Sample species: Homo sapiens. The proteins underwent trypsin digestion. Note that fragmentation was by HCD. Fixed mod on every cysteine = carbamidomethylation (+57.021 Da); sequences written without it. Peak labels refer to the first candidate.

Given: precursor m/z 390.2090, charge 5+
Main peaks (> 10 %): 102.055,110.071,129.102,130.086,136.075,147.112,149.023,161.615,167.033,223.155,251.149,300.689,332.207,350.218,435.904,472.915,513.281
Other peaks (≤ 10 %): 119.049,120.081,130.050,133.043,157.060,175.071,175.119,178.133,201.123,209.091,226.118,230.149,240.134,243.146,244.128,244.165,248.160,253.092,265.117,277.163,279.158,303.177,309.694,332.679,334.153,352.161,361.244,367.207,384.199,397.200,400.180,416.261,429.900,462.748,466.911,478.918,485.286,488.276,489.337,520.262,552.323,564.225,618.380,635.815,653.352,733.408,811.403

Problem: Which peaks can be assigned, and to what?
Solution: y1+ = 147.112 | y2+ = 248.160 | y3+ = 361.244 | y4+ = 489.337 | y5+ = 618.380 | y5++ = 309.694 | y6+ = 733.408 | y6++ = 367.207 | y8++ = 488.276 | y9++ = 552.323 | y11++ = 653.352 | y11+++ = 435.904 | y12+++ = 478.918 | b2+ = 251.149 | b3+ = 350.218 | b4+ = 513.281 | y1-H2O+ = 129.102 | y1-NH3+ = 130.086 | y2-H2O+ = 230.149 | y5-H2O++ = 300.689 | b3-H2O+ = 332.207 | a2+ = 223.155 | a4+ = 485.286 | internal-KN = 243.146 | internal-DK = 244.128 | imm. E = 102.055 | imm. H = 110.071 | imm. Y = 136.075

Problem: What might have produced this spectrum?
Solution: HLVYESDKNKDEKLTK
Confidence: 99%

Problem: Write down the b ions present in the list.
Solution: b2, b3 and b4.

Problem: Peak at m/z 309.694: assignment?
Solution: mz=309.694; ion=y5++; description=the last 5 residues (EKLTK), charge 2+

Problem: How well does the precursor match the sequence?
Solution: Error in ppm: -1.2 (calculated m/z 390.2095).

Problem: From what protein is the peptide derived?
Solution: Reticulocalbin-1 (RCN1, Q15293), residues 287 to 302.